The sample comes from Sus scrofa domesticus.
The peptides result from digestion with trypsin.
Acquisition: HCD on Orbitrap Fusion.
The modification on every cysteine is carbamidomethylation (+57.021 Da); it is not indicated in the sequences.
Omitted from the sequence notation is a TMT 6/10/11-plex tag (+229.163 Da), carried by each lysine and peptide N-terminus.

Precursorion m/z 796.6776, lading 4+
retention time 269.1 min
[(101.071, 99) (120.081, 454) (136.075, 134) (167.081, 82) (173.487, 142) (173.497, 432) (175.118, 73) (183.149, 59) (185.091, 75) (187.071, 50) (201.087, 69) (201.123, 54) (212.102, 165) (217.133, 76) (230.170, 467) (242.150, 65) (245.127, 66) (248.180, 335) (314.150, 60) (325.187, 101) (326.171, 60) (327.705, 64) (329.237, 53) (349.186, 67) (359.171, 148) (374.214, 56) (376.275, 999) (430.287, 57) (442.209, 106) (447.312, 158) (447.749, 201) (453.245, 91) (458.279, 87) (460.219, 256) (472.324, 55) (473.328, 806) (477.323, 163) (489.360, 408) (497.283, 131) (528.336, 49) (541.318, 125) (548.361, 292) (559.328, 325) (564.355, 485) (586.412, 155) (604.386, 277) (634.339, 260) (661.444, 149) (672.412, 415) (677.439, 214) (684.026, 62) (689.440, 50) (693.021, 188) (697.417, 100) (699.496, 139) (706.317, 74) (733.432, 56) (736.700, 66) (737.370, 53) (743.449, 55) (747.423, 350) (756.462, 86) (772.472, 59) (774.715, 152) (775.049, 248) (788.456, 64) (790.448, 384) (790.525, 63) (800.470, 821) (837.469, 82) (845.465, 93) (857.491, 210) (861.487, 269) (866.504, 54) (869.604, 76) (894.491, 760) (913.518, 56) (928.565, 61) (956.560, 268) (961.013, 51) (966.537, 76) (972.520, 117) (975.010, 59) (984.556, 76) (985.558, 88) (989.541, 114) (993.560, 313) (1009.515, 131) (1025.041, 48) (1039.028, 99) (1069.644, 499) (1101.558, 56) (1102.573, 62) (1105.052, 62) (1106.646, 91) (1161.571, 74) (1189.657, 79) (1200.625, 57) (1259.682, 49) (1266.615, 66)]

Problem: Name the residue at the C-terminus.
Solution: Lysine [K].

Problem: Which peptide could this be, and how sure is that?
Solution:
1. DLTIQPSFQLPFNTYTVQAGEDLK	0.99

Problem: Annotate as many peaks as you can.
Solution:
m/z 376.275: y1
m/z 489.360: y2
m/z 604.386: y3
m/z 733.432: y4
m/z 790.448: y5
m/z 861.487: y6
m/z 989.541: y7
m/z 1189.657: y9
m/z 458.279: b2
m/z 559.328: b3
m/z 672.412: b4
m/z 800.470: b5
m/z 984.556: b7
m/z 1259.682: b9
m/z 972.520: y7-NH3
m/z 541.318: b3-H2O
m/z 966.537: b7-H2O
m/z 430.287: a2
m/z 772.472: a5
m/z 956.560: a7
m/z 359.171: int. PFN
m/z 460.219: int. QPSF
m/z 101.071: Q immonium
m/z 120.081: F immonium
m/z 136.075: Y immonium
m/z 230.170: whole tag
m/z 985.558: b7 iso1

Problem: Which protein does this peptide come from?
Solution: Titin (A0A480SN35), residues 19082 to 19105; it is shared, with other genes numbering 19.